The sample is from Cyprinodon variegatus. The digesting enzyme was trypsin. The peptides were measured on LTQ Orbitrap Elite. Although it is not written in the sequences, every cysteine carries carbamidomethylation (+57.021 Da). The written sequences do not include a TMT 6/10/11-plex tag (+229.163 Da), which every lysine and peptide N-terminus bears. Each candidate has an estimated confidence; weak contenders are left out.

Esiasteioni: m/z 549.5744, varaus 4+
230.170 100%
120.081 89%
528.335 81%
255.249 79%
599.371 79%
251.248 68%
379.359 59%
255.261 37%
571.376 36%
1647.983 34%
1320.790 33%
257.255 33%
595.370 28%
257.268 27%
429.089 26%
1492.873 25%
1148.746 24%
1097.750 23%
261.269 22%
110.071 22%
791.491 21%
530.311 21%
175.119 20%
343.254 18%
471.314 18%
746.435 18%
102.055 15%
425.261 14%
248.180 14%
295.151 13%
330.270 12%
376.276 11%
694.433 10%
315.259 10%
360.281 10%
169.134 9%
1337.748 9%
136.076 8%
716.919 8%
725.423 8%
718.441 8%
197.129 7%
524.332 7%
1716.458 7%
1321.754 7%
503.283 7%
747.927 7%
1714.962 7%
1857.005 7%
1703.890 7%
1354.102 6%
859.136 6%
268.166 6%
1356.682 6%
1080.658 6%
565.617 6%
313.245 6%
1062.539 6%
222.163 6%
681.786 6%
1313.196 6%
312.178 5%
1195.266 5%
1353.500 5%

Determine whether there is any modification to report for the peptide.
Modifications to report: none.

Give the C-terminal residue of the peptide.
Arginine (R)

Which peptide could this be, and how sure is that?
1. LQGAFEGDKPVAVIHR (firm)

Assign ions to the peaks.
* 102.055 = E immonium
* 110.071 = H immonium
* 120.081 = F immonium
* 175.119 = y1
* 230.170 = cleaved tag
* 268.166 = internal PVA
* 295.151 = y2-NH3
* 312.178 = y2
* 315.259 = a1
* 343.254 = b1
* 425.261 = y3
* 471.314 = b2
* 524.332 = y4
* 528.335 = b3
* 530.311 = internal GDK
* 571.376 = a4
* 595.370 = y5
* 599.371 = b4
* 694.433 = y6
* 718.441 = a5
* 725.423 = y11^2+
* 746.435 = b5
* 791.491 = y7
* 1148.746 = y8
* 1320.790 = y10

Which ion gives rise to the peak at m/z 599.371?
The peak at m/z 599.371 is b4: the first 4 residues (LQGA), charge 1+.

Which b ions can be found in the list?
b1, b2, b3, b4 and b5.

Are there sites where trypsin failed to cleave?
No, none.